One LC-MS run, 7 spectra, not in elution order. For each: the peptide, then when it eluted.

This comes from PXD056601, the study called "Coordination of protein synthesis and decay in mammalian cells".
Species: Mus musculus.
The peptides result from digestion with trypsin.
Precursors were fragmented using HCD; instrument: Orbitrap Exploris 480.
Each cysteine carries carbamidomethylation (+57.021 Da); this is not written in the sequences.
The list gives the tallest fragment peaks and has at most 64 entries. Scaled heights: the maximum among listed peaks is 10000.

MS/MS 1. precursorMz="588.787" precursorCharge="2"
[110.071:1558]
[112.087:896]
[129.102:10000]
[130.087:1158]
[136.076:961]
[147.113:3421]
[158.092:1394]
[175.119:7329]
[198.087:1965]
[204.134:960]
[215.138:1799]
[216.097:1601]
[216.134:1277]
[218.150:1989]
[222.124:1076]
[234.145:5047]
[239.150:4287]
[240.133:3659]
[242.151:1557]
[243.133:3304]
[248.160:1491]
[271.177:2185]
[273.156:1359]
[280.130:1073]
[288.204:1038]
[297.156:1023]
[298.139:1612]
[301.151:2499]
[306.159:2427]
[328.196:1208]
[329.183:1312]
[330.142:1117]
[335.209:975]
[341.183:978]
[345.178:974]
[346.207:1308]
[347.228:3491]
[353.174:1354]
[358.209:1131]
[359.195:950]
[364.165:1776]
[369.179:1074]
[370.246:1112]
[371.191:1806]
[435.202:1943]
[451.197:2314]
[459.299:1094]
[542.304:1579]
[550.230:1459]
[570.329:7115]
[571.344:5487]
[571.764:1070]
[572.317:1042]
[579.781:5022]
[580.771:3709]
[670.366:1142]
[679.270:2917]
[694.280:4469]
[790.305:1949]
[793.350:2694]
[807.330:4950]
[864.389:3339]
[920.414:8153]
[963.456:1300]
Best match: QKLQEDEMR
Assignment confidence: firm, 99%
Interpreted peaks: 112.09 is immonium R-NH3; 158.09 is y1-NH3; 175.12 is y1; 239.15 is b2-H2O; 240.13 is b2-NH3; 306.16 is y2; 370.25 is b3; 371.19 is internal LQE; 435.20 is y3; 550.23 is y4; 579.78 is parent-H2O²⁺; 679.27 is y5; 790.31 is y6-NH3; 807.33 is y6; 920.41 is y7
Another precursor seems to contribute: QSVAVNESCGK (2+, m/z 589.78): 147.11 is y1; 204.13 is y2; 216.10 is b2; 364.17 is y3; 451.20 is y4; 694.28 is y6; 793.35 is y7; 864.39 is y8; 963.46 is y9
Retention time: 40.4 min

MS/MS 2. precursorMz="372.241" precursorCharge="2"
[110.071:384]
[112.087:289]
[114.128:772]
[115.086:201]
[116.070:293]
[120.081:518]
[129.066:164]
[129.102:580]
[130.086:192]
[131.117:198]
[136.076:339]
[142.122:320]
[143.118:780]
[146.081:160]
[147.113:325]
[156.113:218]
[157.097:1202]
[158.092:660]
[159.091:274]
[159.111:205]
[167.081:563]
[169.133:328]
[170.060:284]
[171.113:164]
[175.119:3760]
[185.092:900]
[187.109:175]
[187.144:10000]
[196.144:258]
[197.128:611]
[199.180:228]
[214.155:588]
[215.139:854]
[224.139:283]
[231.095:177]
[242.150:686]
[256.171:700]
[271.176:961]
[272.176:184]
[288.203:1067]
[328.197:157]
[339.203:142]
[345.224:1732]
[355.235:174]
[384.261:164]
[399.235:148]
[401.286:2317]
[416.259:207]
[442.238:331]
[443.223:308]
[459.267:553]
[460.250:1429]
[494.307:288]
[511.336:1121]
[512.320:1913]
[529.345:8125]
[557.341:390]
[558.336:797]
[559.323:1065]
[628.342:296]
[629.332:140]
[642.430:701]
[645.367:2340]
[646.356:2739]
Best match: TLLAGIR
Assignment confidence: firm, 99%
Interpreted peaks: 112.09 is immonium R-NH3; 129.07 is internal AG; 143.12 is internal GI-CO; 158.09 is y1-NH3; 171.11 is internal GI; 175.12 is y1; 187.14 is a2; 197.13 is b2-H2O; 215.14 is b2; 242.15 is internal LAG; 271.18 is y2-NH3; 288.20 is y2; 328.20 is y3-NH3; 345.22 is y3; 355.24 is internal LLAG; 399.24 is y4-NH3; 416.26 is y4; 512.32 is y5-NH3; 529.35 is y5; 642.43 is y6
Retention time: 74.2 min

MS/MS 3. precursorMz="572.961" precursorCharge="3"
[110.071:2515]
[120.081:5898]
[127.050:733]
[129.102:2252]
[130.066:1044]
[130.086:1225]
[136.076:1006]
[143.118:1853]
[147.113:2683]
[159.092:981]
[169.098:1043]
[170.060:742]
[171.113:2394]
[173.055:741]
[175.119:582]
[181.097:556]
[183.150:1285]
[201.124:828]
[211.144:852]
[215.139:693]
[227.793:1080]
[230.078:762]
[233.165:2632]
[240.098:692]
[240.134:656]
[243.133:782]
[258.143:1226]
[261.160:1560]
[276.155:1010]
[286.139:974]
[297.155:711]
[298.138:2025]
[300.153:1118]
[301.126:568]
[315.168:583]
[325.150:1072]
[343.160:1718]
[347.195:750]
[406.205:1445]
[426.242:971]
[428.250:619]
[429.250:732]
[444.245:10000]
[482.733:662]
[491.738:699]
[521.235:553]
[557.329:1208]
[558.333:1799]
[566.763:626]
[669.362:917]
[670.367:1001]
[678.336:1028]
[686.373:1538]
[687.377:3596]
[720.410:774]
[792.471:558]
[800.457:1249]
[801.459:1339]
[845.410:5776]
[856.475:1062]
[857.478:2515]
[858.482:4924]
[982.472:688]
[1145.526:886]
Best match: FLTPIYHPNIDSSGR
Assignment confidence: firm, 99%
Interpreted peaks: 110.07 is immonium H; 120.08 is immonium F; 136.08 is immonium Y; 175.12 is y1; 233.17 is a2; 261.16 is b2; 343.16 is internal NID; 406.21 is y4; 482.73 is y9-H2O²⁺; 491.74 is y9²⁺; 521.24 is y5; 678.34 is y12²⁺; 845.41 is y8; 982.47 is y9; 1145.53 is y10
Retention time: 90.2 min

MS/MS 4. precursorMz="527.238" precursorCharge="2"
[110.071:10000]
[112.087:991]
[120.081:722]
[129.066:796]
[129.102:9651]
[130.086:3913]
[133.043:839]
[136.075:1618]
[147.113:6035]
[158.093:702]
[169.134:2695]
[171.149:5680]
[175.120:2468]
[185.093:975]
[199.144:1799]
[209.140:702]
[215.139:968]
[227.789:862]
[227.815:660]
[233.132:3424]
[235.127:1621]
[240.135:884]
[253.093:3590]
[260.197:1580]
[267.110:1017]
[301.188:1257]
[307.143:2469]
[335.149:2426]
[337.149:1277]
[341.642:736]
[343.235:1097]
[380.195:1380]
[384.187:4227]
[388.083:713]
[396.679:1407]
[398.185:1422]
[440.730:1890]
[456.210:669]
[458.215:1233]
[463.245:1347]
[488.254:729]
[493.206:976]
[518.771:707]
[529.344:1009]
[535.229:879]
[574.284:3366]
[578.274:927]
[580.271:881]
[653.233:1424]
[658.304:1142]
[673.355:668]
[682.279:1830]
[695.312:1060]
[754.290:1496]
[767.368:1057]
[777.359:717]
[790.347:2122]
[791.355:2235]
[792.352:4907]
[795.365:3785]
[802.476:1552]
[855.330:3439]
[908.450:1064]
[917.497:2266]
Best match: VVTTCADCK
Assignment confidence: firm, 99%
Interpreted peaks: 129.10 is y1-H2O; 130.09 is y1-NH3; 133.04 is immonium C(cam); 147.11 is y1; 171.15 is a2; 199.14 is b2; 307.14 is y2; 493.21 is y4; 653.23 is y5; 754.29 is y6; 855.33 is y7
Retention time: 35.8 min

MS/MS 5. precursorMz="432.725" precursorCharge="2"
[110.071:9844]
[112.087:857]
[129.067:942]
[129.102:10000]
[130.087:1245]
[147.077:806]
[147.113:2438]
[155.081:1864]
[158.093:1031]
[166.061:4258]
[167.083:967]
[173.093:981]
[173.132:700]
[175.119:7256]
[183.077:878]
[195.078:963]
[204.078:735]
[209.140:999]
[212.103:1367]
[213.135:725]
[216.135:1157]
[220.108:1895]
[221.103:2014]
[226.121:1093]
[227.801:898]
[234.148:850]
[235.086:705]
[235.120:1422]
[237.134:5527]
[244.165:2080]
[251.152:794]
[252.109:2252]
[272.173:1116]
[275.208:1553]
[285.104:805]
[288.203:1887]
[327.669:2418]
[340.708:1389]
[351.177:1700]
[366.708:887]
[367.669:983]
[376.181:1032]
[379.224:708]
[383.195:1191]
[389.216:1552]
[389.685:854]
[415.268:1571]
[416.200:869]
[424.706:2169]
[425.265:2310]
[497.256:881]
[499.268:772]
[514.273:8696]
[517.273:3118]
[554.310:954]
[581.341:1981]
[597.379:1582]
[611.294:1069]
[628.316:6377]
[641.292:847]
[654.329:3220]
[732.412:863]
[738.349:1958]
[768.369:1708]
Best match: VHNPAGNR
Assignment confidence: good, 95%
Interpreted peaks: 110.07 is immonium H; 112.09 is immonium R-NH3; 158.09 is y1-NH3; 175.12 is y1; 209.14 is a2; 226.12 is internal PAG; 237.13 is b2; 351.18 is b3; 383.20 is y7²⁺; 514.27 is y5; 611.29 is y6-NH3; 628.32 is y6
Retention time: 28.9 min

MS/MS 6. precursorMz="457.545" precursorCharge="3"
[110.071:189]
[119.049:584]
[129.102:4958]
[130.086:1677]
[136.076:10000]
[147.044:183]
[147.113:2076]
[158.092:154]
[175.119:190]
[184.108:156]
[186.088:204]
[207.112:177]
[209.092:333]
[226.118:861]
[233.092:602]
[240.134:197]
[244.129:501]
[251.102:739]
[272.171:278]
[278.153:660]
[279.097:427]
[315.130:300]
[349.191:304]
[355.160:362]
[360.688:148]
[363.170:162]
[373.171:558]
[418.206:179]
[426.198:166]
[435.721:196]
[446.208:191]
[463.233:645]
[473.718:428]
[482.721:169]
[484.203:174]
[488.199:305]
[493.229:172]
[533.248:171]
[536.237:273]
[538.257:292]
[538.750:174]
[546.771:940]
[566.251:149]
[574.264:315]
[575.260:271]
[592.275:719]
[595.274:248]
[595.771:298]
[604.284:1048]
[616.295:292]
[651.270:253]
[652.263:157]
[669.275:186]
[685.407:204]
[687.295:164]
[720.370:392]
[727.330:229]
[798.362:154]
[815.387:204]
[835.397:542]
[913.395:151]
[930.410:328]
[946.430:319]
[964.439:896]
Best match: YDKEDKENAMK
Assignment confidence: firm, 99%
Interpreted peaks: 129.10 is y1-H2O; 130.09 is y1-NH3; 136.08 is immonium Y; 147.11 is y1; 158.09 is internal NA-CO; 186.09 is internal NA; 244.13 is internal DK; 251.10 is a2; 278.15 is y2; 279.10 is b2; 315.13 is internal ENA; 349.19 is y3; 355.16 is internal DKE-H2O; 360.69 is y6²⁺; 373.17 is internal DKE; 418.21 is y7²⁺; 446.21 is y4-NH3; 463.23 is y4; 473.72 is y8-H2O²⁺; 482.72 is y8²⁺; 488.20 is internal DKED; 536.24 is b4; 538.26 is y9-NH3²⁺; 546.77 is y9²⁺; 574.26 is y5-H2O; 592.28 is y5; 595.27 is y10-H2O²⁺; 595.77 is y10-NH3²⁺; 604.28 is y10²⁺; 720.37 is y6; 835.40 is y7; 946.43 is y8-H2O; 964.44 is y8
Retention time: 31.0 min

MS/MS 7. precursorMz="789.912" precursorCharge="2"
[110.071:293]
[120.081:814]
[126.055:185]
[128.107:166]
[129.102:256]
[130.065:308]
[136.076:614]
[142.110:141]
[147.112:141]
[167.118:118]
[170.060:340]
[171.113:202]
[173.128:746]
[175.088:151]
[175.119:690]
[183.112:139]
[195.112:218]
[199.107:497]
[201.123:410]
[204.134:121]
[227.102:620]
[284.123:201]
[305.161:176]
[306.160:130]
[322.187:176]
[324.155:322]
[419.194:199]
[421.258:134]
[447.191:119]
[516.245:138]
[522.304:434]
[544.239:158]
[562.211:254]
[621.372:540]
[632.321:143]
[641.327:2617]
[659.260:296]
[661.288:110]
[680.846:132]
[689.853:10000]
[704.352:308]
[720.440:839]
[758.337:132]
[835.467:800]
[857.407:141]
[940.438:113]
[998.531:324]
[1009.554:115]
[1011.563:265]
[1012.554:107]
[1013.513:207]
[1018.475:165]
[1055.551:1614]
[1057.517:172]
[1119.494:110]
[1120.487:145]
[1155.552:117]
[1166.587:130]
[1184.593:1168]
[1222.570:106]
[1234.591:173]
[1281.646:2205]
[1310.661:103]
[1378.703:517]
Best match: VTPPEGYDVVTVFR
Assignment confidence: firm, 99%
Interpreted peaks: 120.08 is immonium F; 136.08 is immonium Y; 167.12 is internal PP-CO; 171.11 is internal TP-CO; 173.13 is a2; 175.12 is y1; 183.11 is b2-H2O; 195.11 is internal PP; 199.11 is internal TP; 201.12 is b2; 227.10 is internal PE; 284.12 is internal PEG; 305.16 is y2-NH3; 322.19 is y2; 324.16 is internal PPE; 421.26 is y3; 522.30 is y4; 544.24 is internal PPEGY; 562.21 is internal PEGYD; 621.37 is y5; 632.32 is y11-H2O²⁺; 641.33 is y11²⁺; 680.85 is y12-H2O²⁺; 689.85 is y12²⁺; 720.44 is y6; 835.47 is y7; 940.44 is b9-H2O; 998.53 is y8; 1055.55 is y9; 1057.52 is b10; 1166.59 is y10-H2O; 1184.59 is y10; 1281.65 is y11; 1378.70 is y12
Retention time: 109.2 min